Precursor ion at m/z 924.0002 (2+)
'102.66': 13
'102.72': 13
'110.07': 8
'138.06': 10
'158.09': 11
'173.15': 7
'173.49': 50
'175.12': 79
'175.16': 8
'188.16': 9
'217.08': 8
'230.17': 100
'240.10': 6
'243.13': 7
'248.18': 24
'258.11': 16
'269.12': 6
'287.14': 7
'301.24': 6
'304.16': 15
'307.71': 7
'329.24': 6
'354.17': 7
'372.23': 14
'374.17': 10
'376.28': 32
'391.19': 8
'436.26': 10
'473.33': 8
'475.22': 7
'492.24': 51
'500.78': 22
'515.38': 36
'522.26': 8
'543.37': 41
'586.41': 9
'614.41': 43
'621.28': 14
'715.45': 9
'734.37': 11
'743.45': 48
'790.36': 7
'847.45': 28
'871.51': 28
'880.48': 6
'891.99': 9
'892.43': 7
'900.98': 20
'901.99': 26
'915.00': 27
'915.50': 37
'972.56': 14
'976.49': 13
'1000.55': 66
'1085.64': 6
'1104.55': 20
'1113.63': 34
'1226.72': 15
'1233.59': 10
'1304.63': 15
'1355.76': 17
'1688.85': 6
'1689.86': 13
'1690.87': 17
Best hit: [TMT6plex]-K[Lactyl]LAEQELIETSER (favoured, 75%)
Assignments:
cleaved tag 230.17
y1 175.12
b6 1000.55
y4 492.24
b4 743.45
b3 614.41
b2 543.37
prec-H2O^2 13C 915.50
a2 515.38
b7 1113.63
b5 871.51
y7 847.45
prec-H2O^2 915.00
b6^2 500.78
y9 1104.55
b9 1355.76
internal-EQ 258.11
y2 304.16
y11 1304.63
b8 1226.72
a6 972.56
y5 621.28
y8 976.49
y6 734.37
y1-NH3 158.09
y3-NH3 374.17
y10 1233.59
a4 715.45
a3 586.41
internal-SE 217.08
y3 391.19
internal-EL 243.13
y2-NH3 287.14
y4-NH3 475.22
internal-EQ-H2O 240.10
a7 1085.64

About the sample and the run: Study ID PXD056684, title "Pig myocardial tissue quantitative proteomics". Species: Sus scrofa domesticus. Experimental condition: strain: Large White; material: myocardial tissue. Protein cleavage by trypsin. Peptides were fragmented with HCD and the spectra were recorded on Orbitrap Fusion.